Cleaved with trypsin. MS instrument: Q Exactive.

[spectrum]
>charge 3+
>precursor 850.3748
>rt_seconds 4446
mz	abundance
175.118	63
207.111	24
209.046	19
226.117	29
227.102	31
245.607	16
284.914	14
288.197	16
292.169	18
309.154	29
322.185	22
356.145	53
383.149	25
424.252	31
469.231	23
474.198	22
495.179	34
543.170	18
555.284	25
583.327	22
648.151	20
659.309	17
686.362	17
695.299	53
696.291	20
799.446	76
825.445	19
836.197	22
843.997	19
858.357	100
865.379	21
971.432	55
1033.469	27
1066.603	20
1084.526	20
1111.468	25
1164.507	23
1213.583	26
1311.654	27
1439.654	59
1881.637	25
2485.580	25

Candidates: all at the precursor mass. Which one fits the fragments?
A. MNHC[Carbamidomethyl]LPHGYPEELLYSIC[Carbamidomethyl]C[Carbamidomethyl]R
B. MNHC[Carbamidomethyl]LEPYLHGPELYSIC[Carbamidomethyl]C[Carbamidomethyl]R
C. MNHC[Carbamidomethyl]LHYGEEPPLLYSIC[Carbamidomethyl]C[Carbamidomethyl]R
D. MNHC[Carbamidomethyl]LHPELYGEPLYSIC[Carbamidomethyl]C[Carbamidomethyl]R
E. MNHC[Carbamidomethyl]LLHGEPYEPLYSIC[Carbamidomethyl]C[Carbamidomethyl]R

Chosen: A (MNHC[Carbamidomethyl]LPHGYPEELLYSIC[Carbamidomethyl]C[Carbamidomethyl]R).

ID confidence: near certain, 99%
Labelled peaks: y1 (175.12), int. PEE (356.15), b3 (383.15), int. PEEL (469.23), b8++ (474.20), y3 (495.18), b4 (543.17), y5 (695.30), y6 (858.36), y7 (971.43), y8 (1084.53), y9 (1213.58), y11 (1439.65)
Probably mixed in: MVRPTTIPQTLDELQIEHAISR (3+), giving y5 (583.33), b6 (686.36), b7 (799.45), y9 (1066.60)